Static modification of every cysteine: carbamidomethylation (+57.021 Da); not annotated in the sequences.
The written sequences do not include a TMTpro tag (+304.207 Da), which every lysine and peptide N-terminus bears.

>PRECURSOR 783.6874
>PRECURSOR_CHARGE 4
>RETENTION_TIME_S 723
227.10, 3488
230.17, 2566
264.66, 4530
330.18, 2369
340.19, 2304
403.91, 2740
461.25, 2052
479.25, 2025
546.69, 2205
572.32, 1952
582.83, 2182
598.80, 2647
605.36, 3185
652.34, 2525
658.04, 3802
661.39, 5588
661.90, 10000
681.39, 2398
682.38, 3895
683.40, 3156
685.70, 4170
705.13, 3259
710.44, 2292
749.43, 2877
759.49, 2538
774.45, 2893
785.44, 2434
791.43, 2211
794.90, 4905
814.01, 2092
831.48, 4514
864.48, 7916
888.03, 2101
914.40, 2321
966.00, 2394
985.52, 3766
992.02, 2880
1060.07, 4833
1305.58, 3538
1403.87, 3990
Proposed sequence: GQTEGKIPELLASGMVDNMTK
Conf.: high
Alternative assignments: none
PTMs: only the fixed ones | Chemical formula: C117[13C]21H234N28[15N]6O42S2 | Calculated monoisotopic mass: 3130.7188 Da | Precursor mass error: +0.5 ppm | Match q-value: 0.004 | Protein: Leukocyte elastase inhibitor (SERPINB1, P30740)
Assigned peaks:
| m/z | ion |
|---|---|
| 683.40 | y3 |
| 605.36 | b6++ |
| 661.90 | b7++ |
| 710.44 | b8++ |
| 831.48 | b10++ |
| 888.03 | b11++ |

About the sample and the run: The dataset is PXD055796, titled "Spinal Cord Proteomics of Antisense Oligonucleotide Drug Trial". This sample is of Homo sapiens origin. Sample details: run type: fraction series; material: spinal cord tissue; extract: high-pH reversed-phase peptide fraction; fraction: 06. The peptides come from proteins digested with trypsin. Fragment spectra were generated by HCD and measured on Orbitrap Astral.